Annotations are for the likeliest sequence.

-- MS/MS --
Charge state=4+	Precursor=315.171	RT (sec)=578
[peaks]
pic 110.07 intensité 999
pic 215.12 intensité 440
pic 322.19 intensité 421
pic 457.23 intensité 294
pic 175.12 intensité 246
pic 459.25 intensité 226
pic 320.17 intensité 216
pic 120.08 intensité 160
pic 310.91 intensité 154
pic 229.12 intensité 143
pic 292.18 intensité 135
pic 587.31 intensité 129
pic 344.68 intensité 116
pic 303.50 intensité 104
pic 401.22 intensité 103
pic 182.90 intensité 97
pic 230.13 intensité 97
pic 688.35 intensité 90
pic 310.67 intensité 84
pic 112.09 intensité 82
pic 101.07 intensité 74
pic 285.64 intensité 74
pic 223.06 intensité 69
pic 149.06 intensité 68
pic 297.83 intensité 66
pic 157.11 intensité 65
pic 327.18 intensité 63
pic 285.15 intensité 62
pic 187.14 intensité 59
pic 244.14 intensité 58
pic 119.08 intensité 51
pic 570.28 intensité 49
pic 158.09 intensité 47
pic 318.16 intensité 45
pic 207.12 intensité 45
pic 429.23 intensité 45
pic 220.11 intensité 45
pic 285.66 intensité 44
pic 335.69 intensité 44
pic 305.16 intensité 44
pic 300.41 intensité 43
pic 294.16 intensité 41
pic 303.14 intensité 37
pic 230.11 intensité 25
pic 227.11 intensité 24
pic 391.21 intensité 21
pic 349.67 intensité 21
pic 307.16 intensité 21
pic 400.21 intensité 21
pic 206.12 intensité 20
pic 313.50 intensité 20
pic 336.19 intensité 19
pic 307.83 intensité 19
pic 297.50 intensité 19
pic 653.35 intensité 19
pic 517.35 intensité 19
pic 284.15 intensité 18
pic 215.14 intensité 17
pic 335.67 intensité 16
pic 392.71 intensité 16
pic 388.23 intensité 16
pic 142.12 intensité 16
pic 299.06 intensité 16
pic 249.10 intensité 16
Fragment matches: 101.07 [imm. Q]; 110.07 [imm. H]; 112.09 [imm. R-NH3]; 120.08 [imm. F]; 157.11 [y1-H2O]; 158.09 [y1-NH3]; 175.12 [y1]; 187.14 [LT-CO internal]; 215.14 [LT internal]; 220.11 [b3-H2O^2+]; 229.12 [b3^2+]; 230.11 [TQ internal]; 230.13 [y3^2+]; 285.64 [y4-NH3^2+]; 285.66 [b4^2+]; 292.18 [a2]; 294.16 [y4^2+]; 303.14 [b2-NH3]; 305.16 [y2-NH3]; 310.67 [precursor-H2O^4+]; 310.91 [precursor-NH3^4+]; 313.50 [y7^3+]; 320.17 [b2]; 322.19 [y2]; 327.18 [b5-H2O^2+]; 335.67 [y5-H2O^2+]; 336.19 [b5^2+]; 344.68 [y5^2+]; 391.21 [b6-H2O^2+]; 392.71 [y6-NH3^2+]; 400.21 [b6^2+]; 401.22 [y6^2+]; 429.23 [a3]; 457.23 [b3]; 459.25 [y3]; 570.28 [y4-NH3]; 587.31 [y4]; 653.35 [b5-H2O]; 688.35 [y5]
Candidates:
1) RYHLTQHFR	99%
Modifications: none; Chemical formula: C57H84N20O13; Monoisotopic mass: 1256.6527 Da; Bond coverage: 7 of 8; Protein match: Zinc finger protein 546 (ZNF546, Q86UE3); Location: 733-741; Measured neutral mass: 1256.655 Da; Residues whose order the peaks leave open: R1-Y2

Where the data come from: Sample: Homo sapiens. Sample details: strain: U2OS; material: cells; method: Q Exactive HF; fraction: F6. Cleaved with trypsin. Peptide fragmentation: HCD.